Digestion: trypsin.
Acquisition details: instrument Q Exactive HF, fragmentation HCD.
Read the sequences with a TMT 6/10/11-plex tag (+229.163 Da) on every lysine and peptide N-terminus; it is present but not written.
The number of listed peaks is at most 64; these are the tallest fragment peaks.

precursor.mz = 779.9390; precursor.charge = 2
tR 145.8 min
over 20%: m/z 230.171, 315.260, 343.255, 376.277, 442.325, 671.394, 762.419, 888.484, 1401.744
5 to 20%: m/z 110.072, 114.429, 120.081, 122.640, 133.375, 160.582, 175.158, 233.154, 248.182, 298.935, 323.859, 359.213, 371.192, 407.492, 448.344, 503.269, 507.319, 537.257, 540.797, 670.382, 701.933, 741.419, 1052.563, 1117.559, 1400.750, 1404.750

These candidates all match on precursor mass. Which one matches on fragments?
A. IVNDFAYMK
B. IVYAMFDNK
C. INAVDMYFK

Candidate A.

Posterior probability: 99%
Annotated peaks:
* 120.081 = immonium F
* 230.171 = tag ion
* 315.260 = a1
* 343.255 = b1
* 376.277 = y1
* 442.325 = b2
* 507.319 = y2
* 670.382 = y3
* 671.394 = b4
* 741.419 = y4
* 888.484 = y5
* 1052.563 = b7
* 1117.559 = y7